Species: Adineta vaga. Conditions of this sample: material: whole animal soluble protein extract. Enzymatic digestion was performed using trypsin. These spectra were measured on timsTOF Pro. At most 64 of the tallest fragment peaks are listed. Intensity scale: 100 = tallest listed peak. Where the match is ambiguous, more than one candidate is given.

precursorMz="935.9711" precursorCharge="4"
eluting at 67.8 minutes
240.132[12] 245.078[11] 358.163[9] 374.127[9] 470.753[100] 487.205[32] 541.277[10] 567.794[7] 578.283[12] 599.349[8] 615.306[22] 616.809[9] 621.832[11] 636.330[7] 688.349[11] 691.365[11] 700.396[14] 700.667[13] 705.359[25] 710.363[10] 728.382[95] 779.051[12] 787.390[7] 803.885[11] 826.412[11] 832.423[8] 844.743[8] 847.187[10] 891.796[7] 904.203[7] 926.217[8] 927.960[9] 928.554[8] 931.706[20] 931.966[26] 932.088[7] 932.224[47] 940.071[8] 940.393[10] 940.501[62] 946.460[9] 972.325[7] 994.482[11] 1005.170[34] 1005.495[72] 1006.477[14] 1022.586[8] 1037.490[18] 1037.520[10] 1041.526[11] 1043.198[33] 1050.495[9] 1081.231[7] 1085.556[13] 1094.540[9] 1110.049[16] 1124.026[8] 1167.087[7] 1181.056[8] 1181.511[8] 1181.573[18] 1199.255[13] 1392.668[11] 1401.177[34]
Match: EDIEKIPENSIILFHAC(+57.02)AHNPTGVDPRPEQWK 90%
Elemental formula: C166H254N46O51S
Mass error: +3.6 ppm
Share of listed intensity explained: 58%
Bond coverage: 14 of 31
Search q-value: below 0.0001
Observed mass: 3739.855 Da
Residues the ladder does not order: E1-D2, P7-N9, H15-A16, A18-N20, P21-D25, P26-K32
Peak assignments: 940.501: y7, 470.753: y7++, 705.359: y12++, 946.460: y16++, 1050.495: y18++, 700.667: y18+++, 1124.026: y19++, 787.390: y20+++, 891.796: y23+++, 1005.170: y26+++, 1085.556: y28+++, 245.078: b2, 358.163: b3, 487.205: b4, 615.306: b5, 728.382: b6, 578.283: b10++, 691.365: b12++, 1005.495: b17++, 1401.177: b25++, 826.412: y6-NH3, 1037.520: y8-H2O, 1392.668: y12-NH3, 710.363: b6-H2O, 931.706: parent-NH3++++